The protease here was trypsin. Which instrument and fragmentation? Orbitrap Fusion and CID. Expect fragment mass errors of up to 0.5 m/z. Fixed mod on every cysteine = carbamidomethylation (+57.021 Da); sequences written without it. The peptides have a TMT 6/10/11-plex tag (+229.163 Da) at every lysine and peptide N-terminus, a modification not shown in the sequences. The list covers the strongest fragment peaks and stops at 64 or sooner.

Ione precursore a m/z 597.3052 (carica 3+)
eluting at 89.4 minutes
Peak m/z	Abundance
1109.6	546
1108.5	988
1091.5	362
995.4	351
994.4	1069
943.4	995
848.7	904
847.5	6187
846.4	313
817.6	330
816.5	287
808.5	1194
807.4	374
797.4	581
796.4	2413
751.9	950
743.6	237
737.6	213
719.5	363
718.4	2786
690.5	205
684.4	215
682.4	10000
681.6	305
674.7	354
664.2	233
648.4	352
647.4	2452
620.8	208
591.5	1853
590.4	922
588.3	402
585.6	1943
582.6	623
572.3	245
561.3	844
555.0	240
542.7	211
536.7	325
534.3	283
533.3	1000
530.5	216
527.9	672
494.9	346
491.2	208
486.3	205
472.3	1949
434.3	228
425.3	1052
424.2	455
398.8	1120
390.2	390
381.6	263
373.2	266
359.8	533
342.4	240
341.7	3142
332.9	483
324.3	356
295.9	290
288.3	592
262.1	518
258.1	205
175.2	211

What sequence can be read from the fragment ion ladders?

For precursor m/z 597.3052 and charge 3+: neutral mass 1788.894 Da.

We read the y series from the C-terminus, starting from water plus a proton (19.018):
y1 175.2: +156.2 = R
y2 288.3: +113.1 = L/I
y3 425.3: +137.0 = H
y5 682.4: +257.1 = a gap that may be A + W, or C(+57.02) + P, or E + Q, or R + T (this step gives no order)
y6 796.4: +114.0 = N
y7 943.4: +147.0 = F
From the final y ion to the whole peptide (MH+): 846.5 = a stretch of undetermined residues

b ladder (N-terminus first), start = proton (1.007):
b2 434.3: +433.3 = a gap that may be F + G, or G + M(+15.99), after taking off the terminal +229.16 (this step gives no order)
b3 533.3: +99.0 = V
b4 590.4: +57.1 = G
b5 647.4: +57.0 = G
b6 718.4: +71.0 = A
b7 847.5: +129.1 = E
b8 994.4: +146.9 = F
b9 1108.5: +114.1 = N

These steps get as far as [gap 433.3]VGGAEFN[gap 257.1]HLR, leaving the gaps open. I and L are not distinguished.

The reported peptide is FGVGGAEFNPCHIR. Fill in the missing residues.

(+229.16)-FG accounts for the 433.3 gap (calc. 433.253).
PC(+57.02) accounts for the 257.1 gap (calc. 257.083).
Total: 1788.893 Da calculated, 1788.894 Da from the precursor.

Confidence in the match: 99%
Fragment annotation:
- 175.2: y1
- 288.3: y2
- 425.3: y3
- 682.4: y5
- 341.7: y5^2
- 796.4: y6
- 398.8: y6^2
- 943.4: y7
- 472.3: y7^2
- 536.7: y8^2
- 434.3: b2
- 533.3: b3
- 590.4: b4
- 647.4: b5
- 718.4: b6
- 847.5: b7
- 424.2: b7^2
- 994.4: b8
- 1108.5: b9
- 751.9: b12^2
- 808.5: b13^2
- 1091.5: b9-NH3
- 690.5: a6
- 591.5: precursor-H2O^3
- 534.3: b3 13C
- 648.4: b5 13C
- 719.5: b6 13C
- 797.4: y6 13C
- 995.4: b8 13C
- 1109.6: b9 13C